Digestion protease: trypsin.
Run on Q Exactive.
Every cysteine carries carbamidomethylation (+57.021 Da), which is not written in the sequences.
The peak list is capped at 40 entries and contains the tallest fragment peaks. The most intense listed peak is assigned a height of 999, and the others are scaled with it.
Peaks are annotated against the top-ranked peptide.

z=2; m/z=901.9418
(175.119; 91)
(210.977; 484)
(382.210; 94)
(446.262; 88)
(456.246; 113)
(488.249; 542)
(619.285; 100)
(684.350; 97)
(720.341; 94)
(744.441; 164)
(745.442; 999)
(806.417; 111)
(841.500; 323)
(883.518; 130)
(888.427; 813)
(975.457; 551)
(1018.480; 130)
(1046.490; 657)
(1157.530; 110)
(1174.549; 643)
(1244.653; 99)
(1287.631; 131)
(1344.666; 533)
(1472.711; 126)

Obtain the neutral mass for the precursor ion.
Applying (m/z − 1.00728) × 2 yields 1801.869 Da.

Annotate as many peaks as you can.
175.119 y1+ +R; 488.249 y4+ +PSE; 619.285 y5+ +M; 720.341 y6+ +T; 888.427 y8+ +PA; 975.457 y9+ +S; 1046.490 y10+ +A; 1174.549 y11+ +Q; 1287.631 y12+ +L; 1344.666 y13+ +G; 1472.711 y14+ +Q; 1157.530 y11-NH3+

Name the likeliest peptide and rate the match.
TTQQGLQASPATMPSER
Confidence: confident, 99%
Also possible: none